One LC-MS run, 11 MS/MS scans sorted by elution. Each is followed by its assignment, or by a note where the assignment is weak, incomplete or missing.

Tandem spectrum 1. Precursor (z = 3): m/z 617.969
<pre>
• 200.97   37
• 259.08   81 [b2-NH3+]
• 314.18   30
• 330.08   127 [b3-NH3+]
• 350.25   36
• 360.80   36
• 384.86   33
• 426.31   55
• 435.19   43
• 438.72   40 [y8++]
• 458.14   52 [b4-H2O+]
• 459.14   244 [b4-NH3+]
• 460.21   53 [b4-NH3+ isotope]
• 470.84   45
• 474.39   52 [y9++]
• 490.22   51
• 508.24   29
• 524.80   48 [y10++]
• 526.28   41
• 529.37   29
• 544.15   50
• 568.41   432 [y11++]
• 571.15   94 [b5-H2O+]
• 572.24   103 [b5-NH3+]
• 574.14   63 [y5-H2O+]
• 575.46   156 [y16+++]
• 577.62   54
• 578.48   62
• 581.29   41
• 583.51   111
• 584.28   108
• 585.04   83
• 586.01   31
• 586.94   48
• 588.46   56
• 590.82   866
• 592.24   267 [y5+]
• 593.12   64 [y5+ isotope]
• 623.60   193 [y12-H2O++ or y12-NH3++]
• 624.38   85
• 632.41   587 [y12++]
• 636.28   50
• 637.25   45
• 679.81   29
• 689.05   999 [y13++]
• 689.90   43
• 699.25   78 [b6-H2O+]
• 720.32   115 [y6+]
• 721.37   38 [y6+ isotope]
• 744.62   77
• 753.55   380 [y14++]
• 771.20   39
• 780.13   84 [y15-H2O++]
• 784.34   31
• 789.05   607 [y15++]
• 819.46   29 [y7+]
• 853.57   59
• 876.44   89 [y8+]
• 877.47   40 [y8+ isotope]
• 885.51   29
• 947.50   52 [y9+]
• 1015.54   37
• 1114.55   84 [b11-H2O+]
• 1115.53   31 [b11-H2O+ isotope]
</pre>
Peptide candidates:
#1 QM(+15.99)AEIQSTAGVKPSC(+71.04)SK: 0.70
#2 anything else: 0.30
Precursor neutral mass: 1850.885 Da

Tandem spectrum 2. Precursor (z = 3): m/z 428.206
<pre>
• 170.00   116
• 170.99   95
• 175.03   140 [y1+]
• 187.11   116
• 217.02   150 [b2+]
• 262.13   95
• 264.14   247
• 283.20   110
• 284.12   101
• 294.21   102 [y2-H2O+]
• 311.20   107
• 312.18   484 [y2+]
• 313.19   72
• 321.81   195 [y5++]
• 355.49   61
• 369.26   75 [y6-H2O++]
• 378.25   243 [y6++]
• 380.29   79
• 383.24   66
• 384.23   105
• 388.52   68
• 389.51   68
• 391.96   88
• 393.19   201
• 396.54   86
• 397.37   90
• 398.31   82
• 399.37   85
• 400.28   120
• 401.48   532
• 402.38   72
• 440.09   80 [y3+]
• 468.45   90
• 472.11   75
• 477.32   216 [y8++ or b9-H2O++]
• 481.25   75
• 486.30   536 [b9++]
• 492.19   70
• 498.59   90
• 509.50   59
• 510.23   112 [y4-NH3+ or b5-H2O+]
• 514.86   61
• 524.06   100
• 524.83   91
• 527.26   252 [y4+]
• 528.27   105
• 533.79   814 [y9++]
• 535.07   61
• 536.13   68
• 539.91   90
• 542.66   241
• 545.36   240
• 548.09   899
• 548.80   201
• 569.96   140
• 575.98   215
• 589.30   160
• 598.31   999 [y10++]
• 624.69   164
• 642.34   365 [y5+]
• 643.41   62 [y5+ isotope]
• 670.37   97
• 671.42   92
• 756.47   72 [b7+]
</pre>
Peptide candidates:
#1 SELDT(-18.01)IDSQHR: 0.50
#2 SELD(-18.01)TIDSQHR: 0.35
#3 anything else: 0.15
Too few site-determining ions to place the modification firmly.
Precursor neutral mass: 1281.596 Da

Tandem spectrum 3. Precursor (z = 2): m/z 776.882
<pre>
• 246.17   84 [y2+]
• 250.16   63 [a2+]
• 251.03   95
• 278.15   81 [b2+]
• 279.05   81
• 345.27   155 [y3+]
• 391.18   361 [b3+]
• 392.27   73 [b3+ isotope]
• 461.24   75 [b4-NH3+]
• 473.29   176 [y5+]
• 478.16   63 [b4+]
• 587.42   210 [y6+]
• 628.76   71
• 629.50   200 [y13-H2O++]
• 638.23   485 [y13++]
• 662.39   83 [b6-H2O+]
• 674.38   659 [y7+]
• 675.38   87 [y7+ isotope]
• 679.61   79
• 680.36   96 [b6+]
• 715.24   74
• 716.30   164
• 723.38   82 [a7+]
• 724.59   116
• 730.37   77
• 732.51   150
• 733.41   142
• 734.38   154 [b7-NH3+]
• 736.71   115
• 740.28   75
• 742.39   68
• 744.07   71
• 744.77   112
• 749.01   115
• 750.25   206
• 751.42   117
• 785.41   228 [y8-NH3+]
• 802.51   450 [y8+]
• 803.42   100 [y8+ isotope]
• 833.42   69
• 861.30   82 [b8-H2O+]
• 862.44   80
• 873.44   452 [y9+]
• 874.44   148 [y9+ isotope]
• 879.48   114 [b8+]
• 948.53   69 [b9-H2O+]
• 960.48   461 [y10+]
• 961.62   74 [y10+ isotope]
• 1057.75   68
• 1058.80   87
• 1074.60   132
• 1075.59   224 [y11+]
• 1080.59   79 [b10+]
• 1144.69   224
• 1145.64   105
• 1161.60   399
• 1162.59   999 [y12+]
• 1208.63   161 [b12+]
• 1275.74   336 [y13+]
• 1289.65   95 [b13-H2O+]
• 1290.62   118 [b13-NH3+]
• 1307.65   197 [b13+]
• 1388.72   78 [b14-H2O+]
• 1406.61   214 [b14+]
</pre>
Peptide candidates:
#1 NYISN(+0.98)SAQSNGAVVK: 0.95
Bond coverage: 12 of 14; Precursor neutral mass: 1551.749 Da

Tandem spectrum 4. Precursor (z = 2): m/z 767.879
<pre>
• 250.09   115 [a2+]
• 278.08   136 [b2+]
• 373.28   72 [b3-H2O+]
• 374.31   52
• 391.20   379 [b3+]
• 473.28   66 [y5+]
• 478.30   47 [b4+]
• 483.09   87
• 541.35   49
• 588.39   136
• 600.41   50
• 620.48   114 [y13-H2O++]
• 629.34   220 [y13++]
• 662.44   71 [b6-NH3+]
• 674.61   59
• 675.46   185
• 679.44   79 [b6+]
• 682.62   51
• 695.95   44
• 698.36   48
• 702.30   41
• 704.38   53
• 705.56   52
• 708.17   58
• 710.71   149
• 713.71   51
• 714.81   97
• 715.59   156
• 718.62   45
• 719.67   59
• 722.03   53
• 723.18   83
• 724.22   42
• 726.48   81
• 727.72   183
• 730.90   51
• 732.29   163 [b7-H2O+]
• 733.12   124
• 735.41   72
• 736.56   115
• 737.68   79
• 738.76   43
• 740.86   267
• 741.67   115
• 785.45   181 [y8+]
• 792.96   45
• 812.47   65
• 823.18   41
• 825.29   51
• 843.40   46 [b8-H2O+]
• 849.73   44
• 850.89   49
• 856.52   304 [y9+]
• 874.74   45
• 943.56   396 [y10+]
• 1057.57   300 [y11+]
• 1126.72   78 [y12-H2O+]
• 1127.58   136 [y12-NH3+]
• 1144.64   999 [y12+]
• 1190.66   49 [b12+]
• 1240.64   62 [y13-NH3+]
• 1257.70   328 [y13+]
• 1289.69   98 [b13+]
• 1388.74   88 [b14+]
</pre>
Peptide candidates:
#1 NYISNSAQ(-17.03)SNGAVVK: 0.60
#2 NYISNSAQSN(-17.03)GAVVK: 0.10
#3 anything else: 0.30
Too few site-determining ions to place the modification firmly.
Precursor neutral mass: 1533.743 Da

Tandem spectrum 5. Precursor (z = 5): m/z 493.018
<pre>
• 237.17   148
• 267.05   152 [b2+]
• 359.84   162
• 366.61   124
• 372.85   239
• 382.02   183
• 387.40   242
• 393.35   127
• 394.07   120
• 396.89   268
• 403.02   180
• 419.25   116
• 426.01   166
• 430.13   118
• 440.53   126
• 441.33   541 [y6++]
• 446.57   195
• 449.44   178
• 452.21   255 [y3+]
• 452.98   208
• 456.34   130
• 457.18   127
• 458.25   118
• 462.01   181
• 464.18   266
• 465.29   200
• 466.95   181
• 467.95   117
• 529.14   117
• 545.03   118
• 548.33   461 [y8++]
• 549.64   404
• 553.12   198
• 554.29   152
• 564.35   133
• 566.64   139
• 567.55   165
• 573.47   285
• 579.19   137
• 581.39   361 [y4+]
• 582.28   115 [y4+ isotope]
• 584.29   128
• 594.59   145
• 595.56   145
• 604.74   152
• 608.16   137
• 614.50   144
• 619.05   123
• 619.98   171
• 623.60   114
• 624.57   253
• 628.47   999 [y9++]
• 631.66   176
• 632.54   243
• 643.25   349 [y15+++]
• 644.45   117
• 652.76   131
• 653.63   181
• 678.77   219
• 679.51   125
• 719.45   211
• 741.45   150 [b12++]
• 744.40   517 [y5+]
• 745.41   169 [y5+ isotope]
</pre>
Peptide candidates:
#1 (+27.99)-THMHDLKDVTC(+57.02)DVHYENYR: 0.65
#2 T(+27.99)HMHDLKDVTC(+57.02)DVHYENYR: 0.20
#3 anything else: 0.15
Too few site-determining ions to place the modification firmly.
Precursor neutral mass: 2460.054 Da

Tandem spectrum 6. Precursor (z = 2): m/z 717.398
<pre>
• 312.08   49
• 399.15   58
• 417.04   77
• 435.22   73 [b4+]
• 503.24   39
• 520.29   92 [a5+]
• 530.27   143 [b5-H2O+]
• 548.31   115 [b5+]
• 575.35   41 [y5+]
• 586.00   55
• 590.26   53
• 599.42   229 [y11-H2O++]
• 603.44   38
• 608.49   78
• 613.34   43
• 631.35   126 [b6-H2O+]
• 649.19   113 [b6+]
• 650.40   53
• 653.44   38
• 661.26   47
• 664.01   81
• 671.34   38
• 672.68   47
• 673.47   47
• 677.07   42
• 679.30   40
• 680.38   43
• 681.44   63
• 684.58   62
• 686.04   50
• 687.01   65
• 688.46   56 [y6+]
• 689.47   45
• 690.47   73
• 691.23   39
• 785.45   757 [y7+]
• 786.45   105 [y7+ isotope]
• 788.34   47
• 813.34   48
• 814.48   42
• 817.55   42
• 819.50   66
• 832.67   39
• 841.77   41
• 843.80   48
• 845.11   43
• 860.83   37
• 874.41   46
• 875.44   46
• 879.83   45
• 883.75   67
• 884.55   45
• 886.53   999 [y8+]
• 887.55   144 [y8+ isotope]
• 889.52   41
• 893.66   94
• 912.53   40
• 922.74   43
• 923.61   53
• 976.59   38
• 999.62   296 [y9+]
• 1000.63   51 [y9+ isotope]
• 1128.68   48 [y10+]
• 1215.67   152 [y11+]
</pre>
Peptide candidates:
#1 FASEITPITIS(+27.99)VK: 0.50
#2 FASEITPIT(+27.99)ISVK: 0.35
#3 anything else: 0.15
Too few site-determining ions to place the modification firmly.
Precursor neutral mass: 1432.781 Da

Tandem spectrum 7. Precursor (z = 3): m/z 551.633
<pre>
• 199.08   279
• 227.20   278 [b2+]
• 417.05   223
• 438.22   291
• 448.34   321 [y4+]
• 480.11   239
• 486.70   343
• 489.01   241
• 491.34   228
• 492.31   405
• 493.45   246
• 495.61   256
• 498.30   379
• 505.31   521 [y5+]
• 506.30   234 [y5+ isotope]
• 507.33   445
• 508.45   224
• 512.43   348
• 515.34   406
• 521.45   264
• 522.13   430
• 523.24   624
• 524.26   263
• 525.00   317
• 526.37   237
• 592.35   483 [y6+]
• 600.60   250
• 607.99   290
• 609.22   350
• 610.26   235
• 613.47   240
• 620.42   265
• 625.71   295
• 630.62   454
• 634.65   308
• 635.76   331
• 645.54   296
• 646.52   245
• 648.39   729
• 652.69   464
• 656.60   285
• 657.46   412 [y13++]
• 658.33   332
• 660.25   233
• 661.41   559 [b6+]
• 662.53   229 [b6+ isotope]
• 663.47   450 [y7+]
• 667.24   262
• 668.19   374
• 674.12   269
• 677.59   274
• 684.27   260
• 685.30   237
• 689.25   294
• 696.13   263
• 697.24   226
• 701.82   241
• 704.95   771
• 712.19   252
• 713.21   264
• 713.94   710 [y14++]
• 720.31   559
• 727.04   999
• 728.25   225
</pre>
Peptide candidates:
#1 LLIYSAS(+27.99)TLASGVSSR: 0.15
#2 LLIYS(+27.99)ASTLASGVSSR: 0.10
#3 LLIYSAST(+27.99)LASGVSSR: 0.10
#4 anything else: 0.65
Too few site-determining ions to place the modification firmly.
Precursor neutral mass: 1651.877 Da

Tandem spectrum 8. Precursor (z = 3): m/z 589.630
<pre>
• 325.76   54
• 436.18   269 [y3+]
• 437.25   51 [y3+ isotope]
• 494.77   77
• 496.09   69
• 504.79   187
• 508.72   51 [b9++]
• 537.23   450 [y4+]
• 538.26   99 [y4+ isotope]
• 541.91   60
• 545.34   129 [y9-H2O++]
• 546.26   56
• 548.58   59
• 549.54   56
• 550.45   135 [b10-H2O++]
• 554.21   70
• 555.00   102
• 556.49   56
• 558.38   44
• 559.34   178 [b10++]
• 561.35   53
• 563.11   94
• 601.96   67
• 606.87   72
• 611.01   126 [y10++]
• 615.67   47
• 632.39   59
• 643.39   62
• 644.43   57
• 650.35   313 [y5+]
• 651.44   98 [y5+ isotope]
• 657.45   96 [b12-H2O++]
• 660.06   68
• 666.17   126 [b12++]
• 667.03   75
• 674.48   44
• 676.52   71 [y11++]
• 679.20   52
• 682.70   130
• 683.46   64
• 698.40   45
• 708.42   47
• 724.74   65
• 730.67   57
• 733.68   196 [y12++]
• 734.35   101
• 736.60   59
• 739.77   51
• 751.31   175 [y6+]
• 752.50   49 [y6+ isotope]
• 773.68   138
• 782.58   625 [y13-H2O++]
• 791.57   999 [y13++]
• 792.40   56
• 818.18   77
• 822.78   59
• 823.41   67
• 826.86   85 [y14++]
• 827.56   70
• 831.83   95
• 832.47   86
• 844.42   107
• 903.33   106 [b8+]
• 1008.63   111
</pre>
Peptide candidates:
#1 NAS(+27.99)DMIDKLTLTFNR: 0.90
Bond coverage: 10 of 14; Precursor neutral mass: 1765.868 Da

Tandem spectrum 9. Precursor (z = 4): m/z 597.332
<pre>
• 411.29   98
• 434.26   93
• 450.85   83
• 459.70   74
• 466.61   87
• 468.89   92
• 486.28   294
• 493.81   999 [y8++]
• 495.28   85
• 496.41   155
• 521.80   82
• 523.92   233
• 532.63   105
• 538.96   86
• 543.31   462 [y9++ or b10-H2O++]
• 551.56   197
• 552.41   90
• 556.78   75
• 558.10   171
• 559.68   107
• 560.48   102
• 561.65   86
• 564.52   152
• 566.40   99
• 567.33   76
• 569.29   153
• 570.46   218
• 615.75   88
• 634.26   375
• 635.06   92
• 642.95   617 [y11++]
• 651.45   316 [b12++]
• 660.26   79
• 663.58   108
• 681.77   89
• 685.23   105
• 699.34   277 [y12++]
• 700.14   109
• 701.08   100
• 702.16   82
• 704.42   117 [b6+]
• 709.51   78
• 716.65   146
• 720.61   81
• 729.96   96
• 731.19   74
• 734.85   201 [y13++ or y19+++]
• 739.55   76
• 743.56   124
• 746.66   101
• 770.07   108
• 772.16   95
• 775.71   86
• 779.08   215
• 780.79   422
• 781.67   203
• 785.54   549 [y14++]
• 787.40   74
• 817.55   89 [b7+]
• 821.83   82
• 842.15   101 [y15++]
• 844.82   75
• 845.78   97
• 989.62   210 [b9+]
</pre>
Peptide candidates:
#1 LALENYITALQAVPPRPHHVF: 0.90
Bond coverage: 6 of 20; Precursor neutral mass: 2385.299 Da

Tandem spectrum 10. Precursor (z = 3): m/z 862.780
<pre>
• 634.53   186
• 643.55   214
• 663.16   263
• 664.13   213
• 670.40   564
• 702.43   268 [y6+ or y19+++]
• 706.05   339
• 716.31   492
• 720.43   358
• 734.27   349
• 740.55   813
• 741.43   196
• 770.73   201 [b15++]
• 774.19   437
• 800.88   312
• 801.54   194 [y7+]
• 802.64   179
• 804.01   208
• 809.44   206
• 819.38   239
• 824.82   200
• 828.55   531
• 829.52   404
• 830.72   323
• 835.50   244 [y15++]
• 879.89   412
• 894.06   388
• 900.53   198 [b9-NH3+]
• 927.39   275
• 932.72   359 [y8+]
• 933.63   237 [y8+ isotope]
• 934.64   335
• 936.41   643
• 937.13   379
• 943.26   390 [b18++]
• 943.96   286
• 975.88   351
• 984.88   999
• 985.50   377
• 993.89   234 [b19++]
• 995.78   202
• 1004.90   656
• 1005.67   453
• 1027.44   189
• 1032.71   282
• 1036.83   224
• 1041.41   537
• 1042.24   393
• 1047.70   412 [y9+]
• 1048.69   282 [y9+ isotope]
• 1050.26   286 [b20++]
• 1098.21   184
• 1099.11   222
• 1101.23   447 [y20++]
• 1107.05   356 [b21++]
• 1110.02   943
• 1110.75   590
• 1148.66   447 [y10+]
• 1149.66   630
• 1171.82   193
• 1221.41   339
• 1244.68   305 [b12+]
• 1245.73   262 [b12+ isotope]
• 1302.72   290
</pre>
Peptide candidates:
#1 QGVTPLHLASQ(-17.03)EGHTDMVTLLLDK: 0.60
#2 Q(-17.03)GVTPLHLASQEGHTDMVTLLLDK: 0.05
#3 anything else: 0.35
Too few site-determining ions to place the modification firmly.
Precursor neutral mass: 2585.318 Da

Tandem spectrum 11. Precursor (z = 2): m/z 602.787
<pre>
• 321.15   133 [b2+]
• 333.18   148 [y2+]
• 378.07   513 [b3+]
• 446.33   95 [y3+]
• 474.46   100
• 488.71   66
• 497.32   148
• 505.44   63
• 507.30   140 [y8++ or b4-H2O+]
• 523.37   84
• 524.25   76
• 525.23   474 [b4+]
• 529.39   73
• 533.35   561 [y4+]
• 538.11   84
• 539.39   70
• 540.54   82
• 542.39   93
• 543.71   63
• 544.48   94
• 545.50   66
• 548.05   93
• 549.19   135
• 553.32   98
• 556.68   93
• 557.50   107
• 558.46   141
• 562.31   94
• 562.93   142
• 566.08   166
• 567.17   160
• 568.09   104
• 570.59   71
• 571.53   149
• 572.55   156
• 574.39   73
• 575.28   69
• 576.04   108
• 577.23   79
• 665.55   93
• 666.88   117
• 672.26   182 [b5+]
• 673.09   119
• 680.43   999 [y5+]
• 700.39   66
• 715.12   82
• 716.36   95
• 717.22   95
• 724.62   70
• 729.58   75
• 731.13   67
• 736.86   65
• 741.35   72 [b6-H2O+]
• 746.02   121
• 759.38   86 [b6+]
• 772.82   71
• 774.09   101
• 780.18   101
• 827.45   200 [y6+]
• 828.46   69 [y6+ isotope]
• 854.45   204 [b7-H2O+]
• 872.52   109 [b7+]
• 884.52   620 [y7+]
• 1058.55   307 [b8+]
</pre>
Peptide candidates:
#1 (+27.99)-YEGFFSLWK: 0.90
Bond coverage: 7 of 8; Precursor neutral mass: 1203.559 Da

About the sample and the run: Species listed for the study: Mus musculus and Rattus norvegicus. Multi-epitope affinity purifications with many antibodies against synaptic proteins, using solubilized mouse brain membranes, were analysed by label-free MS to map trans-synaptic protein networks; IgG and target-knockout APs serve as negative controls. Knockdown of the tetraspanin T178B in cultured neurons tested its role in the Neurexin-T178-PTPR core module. Sample details: material: brain membrane fraction; treatment: affinity purification with anti-NRX1-3; method: Orbitrap Elite, CID top10. The proteins underwent trypsin digestion. Low-resolution MS/MS; allow 0.5 m/z on fragment masses.